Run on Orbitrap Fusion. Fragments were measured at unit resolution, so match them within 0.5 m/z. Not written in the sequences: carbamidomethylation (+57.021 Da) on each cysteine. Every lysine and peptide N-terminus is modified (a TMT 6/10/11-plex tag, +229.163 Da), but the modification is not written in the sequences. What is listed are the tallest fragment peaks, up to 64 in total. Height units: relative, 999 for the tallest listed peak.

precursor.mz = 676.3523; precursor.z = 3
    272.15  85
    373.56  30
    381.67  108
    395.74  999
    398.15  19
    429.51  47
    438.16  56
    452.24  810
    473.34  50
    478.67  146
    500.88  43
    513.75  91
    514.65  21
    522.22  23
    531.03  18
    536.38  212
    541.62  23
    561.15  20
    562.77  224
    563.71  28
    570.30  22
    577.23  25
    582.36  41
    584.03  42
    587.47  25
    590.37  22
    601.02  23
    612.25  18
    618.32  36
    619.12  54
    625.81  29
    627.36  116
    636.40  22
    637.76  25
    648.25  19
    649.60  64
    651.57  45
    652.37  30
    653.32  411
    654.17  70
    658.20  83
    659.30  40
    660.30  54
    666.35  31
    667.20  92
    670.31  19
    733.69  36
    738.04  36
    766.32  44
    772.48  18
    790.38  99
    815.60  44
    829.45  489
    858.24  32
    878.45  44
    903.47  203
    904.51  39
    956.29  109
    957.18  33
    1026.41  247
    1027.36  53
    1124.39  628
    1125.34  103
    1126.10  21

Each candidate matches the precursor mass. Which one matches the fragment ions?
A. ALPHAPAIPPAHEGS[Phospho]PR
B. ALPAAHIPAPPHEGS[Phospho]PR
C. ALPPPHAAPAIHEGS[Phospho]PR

It is B, ALPAAHIPAPPHEGS[Phospho]PR. Matches (b and y ions) = 9 for A, 19 for B and 9 for C.

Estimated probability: 0.99
What each peak is: 272.15 [y(2)+]; 381.67 [y(6)++]; 395.74 [b(6)++]; 398.15 [y(4)-H3PO4+]; 452.24 [b(7)++]; 478.67 [y(8)++]; 500.88 [b(8)++]; 513.75 [y(10)-H3PO4++]; 536.38 [b(9)++]; 562.77 [y(10)++]; 582.36 [b(4)+]; 619.12 [y(11)++]; 653.32 [b(5)+]; 654.17 [b(5)+ M+1]; 766.32 [b(13)++]; 790.38 [b(6)+]; 829.45 [b(15)-H3PO4++]; 903.47 [b(7)+]; 904.51 [b(7)+ M+1]; 956.29 [y(8)+]; 957.18 [y(8)+ M+1]; 1026.41 [y(10)-H3PO4+]; 1124.39 [y(10)+]; 1125.34 [y(10)+ M+1]